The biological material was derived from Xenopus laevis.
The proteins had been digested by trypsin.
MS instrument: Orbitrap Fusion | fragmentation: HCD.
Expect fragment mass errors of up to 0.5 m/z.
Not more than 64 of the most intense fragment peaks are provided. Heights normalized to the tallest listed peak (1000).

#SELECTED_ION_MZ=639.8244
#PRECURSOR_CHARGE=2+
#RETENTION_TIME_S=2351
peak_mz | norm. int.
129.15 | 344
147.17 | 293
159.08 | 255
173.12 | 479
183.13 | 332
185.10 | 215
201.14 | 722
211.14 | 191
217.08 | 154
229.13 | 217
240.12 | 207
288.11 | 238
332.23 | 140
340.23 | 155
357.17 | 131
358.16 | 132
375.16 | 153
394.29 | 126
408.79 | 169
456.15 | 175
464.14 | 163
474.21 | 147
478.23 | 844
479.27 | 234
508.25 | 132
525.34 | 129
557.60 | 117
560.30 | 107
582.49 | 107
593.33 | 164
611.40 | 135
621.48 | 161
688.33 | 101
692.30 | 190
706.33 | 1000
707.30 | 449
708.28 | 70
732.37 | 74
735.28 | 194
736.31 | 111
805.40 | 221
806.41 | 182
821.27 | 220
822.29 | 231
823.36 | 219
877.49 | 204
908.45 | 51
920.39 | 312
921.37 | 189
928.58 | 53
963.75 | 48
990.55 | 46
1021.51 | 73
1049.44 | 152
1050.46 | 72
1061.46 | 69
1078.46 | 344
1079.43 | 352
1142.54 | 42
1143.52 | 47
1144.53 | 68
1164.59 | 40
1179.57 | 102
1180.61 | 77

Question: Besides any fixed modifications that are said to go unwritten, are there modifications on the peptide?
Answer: Negative.

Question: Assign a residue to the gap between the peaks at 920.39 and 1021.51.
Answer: Peak-to-peak difference 101.12; matches threonine (T), residue mass 101.05.

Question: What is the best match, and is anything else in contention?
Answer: VTGTDVPMPYAK, 0.99

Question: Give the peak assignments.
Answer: 147.17 [y1], 478.23 [y4], 706.33 [y6], 805.40 [y7], 920.39 [y8], 1021.51 [y9], 1078.46 [y10], 1179.57 [y11], 201.14 [b2], 474.21 [b5], 129.15 [y1-18], 688.33 [y6-18], 183.13 [b2-18], 240.12 [b3-18], 456.15 [b5-18], 173.12 [a2], 479.27 [y4 13C], 707.30 [y6 13C], 921.37 [y8 13C], 1180.61 [y11 13C]